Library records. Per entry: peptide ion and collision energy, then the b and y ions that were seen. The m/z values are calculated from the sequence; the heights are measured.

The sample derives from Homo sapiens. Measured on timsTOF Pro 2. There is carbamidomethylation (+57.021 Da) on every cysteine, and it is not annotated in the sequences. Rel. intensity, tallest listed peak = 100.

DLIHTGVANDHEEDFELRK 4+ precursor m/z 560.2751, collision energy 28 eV
346.708(59) [y5^2+]
416.298(23) [y3]
545.341(30) [y4]
580.309(29) [b5]
601.794(34) [y9^2+]
637.330(28) [b6]
659.307(42) [y10^2+]
692.409(43) [y5]
716.329(34) [y11^2+]
751.847(41) [y12^2+]
773.842(100) [b14^2+]
801.381(46) [y13^2+]
807.436(6) [y6]
829.892(48) [y14^2+]
847.376(31) [b15^2+]
880.416(46) [y15^2+]
936.479(50) [y7]
1065.521(16) [y8]
1202.580(35) [y9]

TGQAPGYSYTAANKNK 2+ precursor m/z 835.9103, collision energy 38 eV
287.135(48) [b3]
358.172(100) [b4]
503.294(53) [y4]
574.331(55) [y5]
645.368(53) [y6]
675.310(38) [b7]
746.416(17) [y7]
762.342(30) [b8]
909.479(32) [y8]
925.405(47) [b9]
996.511(35) [y9]
1097.490(28) [b11]
1216.596(27) [y11]
1313.648(44) [y12]
1384.686(8) [y13]

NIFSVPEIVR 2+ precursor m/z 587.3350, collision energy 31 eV
228.134(21) [b2]
274.187(21) [y2]
375.203(21) [b3]
387.271(9) [y3]
462.235(20) [b4]
516.314(17) [y4]
561.303(11) [b5]
613.367(100) [y5]
712.435(19) [y6]
787.398(4) [b7]
799.467(50) [y7]
946.536(81) [y8]
1059.620(3) [y9]

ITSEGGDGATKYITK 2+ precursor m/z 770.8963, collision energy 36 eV
215.139(38) [b2]
248.160(100) [y2]
361.245(86) [y3]
431.214(91) [b4]
488.235(62) [b5]
524.308(76) [y4]
652.403(93) [y5]
660.284(98) [b7]
717.305(19) [b8]
753.451(88) [y6]
788.342(76) [b9]
881.509(76) [y8]
996.536(97) [y9]
1017.485(91) [b11]
1053.557(21) [y10]
1110.579(59) [y11]
1180.548(53) [b12]
1239.622(43) [y12]
1293.632(83) [b13]
1326.654(90) [y13]
1394.680(62) [b14]
1427.701(36) [y14]